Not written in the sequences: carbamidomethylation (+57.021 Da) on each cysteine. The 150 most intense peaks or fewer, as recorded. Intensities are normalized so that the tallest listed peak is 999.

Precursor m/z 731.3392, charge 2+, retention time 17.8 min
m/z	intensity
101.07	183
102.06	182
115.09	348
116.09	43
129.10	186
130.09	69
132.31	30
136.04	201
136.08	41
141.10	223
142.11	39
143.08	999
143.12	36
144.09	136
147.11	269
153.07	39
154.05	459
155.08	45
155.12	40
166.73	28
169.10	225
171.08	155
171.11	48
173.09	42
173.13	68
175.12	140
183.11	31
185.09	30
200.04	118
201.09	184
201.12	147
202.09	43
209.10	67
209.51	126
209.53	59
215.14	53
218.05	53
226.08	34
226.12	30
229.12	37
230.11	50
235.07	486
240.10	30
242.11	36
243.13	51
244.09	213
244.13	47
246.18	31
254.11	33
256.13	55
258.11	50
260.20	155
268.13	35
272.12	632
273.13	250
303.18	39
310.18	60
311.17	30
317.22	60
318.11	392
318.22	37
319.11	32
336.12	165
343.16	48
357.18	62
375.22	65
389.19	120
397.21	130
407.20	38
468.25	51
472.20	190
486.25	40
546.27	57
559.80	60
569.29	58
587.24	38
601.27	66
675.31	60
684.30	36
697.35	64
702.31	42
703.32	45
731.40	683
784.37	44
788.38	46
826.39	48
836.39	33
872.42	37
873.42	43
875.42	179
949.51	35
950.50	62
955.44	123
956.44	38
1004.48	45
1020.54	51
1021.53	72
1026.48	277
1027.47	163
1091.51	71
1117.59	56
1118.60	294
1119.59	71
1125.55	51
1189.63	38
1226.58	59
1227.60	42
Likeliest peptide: LEQSESLEENQR, probability 0.90
Molecular formula: C58H96N18O26
Theoretical neutral mass: 1460.6743 Da
Error: -7.2 ppm
Matched intensity: 10%
Cleavages seen: 9 of 11
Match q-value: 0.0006
Protein match: Neurofibromin 1 (NF1, A0ABI7YV34)
Protein's organism: Felis catus
Precursor neutral mass: 1460.664 Da
Ions assigned: y1 175.12, y2 303.18, y4 546.27, y5 675.31, y6 788.38, y7 875.42, y8 1004.48, y9 1091.51, b2 243.13, y10-H2O++ 601.27, a2 215.14, immonium Q 101.07, immonium E 102.06
Another precursor seems to contribute: SM(ox)TVAEEQTASYK, 2+, precursor 730.83. Ions: y1 147.11, b2 235.07, y2 310.18, b3 336.12, y3 397.21, y4 468.25, y5 569.29, y6 697.35, y8 955.44, y9 1026.48, y10 1125.55

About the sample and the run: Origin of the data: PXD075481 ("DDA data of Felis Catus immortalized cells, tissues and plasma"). Sample: Felis catus. Experimental condition: material: brain tissue; health: healthy. Digestion: trypsin. The instrument was Q Exactive HF, and the fragmentation method was HCD.